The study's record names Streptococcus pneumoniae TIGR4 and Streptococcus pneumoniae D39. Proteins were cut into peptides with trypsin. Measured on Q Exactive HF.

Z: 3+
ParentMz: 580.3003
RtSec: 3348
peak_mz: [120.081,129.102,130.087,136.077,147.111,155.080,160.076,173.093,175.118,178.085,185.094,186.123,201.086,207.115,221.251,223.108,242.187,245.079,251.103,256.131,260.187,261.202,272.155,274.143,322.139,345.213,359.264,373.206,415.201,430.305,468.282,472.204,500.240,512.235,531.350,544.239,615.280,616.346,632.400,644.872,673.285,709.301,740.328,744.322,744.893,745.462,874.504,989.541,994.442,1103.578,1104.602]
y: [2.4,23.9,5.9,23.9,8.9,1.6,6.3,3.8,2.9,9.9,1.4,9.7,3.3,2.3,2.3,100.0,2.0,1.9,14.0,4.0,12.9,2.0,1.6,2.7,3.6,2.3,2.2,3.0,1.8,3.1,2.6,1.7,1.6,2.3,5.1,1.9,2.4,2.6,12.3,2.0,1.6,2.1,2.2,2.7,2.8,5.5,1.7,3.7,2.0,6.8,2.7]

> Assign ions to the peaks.
y1	147.111
y3	359.264
y4	430.305
y5	531.350
y6	632.400
y9	989.541
y10	1103.578
y11++	616.346
y12++	644.872
y14++	744.893
b2	251.103
b3	322.139
y1-H2O	129.102
y1-NH3	130.087
y2-H2O	242.187
a2	223.108
internal TA-H2O	155.080
internal TA	173.093
internal GK	186.123
internal AE	201.086
internal TTAV	373.206
internal NDEL	472.204
Imm-Y	136.077

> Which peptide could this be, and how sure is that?
SYAEGKNDELTTAVIK (prob. 0.99)

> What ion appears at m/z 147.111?
The ion y1 gives the peak at m/z 147.111; it corresponds to the last residue (K), charge 1+.

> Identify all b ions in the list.
b2 and b3.

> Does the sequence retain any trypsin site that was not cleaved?
Yes, 1: after K6.

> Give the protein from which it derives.
Maltooligosaccharide ABC transporter solute-binding lipoprotein (malX, P59213, Streptococcus pneumoniae), residues 352 to 367.